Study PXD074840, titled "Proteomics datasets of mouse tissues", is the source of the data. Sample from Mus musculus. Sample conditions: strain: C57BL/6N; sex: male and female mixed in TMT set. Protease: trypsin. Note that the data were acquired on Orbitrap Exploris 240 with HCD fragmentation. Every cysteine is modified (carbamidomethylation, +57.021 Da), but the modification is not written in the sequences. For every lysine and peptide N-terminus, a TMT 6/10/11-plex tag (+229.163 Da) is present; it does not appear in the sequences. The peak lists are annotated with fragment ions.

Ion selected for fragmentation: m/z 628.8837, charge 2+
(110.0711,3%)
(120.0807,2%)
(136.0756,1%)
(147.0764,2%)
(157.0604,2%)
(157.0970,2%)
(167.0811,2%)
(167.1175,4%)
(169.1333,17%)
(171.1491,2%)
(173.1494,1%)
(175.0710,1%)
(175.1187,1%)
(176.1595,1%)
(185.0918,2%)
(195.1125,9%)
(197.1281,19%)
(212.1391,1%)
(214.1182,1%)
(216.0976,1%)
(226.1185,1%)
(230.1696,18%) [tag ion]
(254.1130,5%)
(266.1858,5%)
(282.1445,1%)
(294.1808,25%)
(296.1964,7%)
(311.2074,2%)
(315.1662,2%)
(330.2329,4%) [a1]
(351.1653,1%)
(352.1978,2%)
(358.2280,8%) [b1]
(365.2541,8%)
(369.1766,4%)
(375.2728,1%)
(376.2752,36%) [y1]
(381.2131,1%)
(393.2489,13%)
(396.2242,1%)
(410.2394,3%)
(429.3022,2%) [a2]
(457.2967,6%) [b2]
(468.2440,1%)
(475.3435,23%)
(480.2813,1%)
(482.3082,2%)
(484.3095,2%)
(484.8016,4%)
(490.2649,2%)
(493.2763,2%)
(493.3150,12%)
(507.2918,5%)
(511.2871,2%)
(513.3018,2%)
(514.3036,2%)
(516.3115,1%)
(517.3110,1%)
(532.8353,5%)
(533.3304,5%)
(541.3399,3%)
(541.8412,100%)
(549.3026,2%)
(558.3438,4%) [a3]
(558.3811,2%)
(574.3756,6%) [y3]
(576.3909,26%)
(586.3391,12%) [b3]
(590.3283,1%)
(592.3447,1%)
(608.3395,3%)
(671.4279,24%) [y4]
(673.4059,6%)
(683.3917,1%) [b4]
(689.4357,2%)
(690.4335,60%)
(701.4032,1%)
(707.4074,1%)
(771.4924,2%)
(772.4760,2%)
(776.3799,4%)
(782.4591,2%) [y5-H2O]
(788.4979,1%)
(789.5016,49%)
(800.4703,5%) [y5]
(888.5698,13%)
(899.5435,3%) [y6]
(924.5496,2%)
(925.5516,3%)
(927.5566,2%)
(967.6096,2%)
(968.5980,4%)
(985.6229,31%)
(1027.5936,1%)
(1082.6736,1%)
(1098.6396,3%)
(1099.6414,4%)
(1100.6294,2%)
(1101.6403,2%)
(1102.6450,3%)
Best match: QVEPPTK
Chance of being right: 95%
Mods: only the fixed ones
Chemical formula: C51[13C]8H99N11[15N]2O16
Theoretical neutral mass: 1255.7542 Da
Precursor mass error: -1.1 ppm
Explained intensity: 19%
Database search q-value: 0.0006
Organism: Mus musculus
Measured neutral mass: 1255.753 Da
Order not shown by the fragments: P5-T6